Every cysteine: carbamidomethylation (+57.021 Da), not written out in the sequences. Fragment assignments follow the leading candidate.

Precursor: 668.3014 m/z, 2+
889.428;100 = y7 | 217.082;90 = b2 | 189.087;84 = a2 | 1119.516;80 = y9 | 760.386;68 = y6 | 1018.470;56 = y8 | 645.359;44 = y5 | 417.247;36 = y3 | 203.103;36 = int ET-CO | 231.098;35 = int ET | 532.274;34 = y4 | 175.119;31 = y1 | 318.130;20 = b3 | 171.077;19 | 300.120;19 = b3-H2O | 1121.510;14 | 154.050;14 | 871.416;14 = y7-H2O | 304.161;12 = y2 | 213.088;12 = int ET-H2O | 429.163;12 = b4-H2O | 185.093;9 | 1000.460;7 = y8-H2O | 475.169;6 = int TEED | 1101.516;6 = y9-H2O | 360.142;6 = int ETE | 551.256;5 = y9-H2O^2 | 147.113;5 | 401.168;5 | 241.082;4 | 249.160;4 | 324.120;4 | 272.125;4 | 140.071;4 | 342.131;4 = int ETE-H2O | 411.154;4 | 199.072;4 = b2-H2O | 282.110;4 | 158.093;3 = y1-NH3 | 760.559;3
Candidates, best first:
1) SETEEDLDLER - 0.99
Formula: C53H86N14O26 | Calculated monoisotopic mass: 1334.5838 Da | Bond coverage: 9 of 10

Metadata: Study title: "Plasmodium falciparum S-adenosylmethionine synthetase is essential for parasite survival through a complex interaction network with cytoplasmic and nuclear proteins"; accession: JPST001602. Sample conditions: organism: Plasmodium falciparum; strain: NF54; extract: streptavidin pull-down of biotinylated proteins; method: nanoLC-MS/MS Orbitrap Exploris 480 DDA positive mode. The protease used was trypsin. Acquired with HCD fragmentation.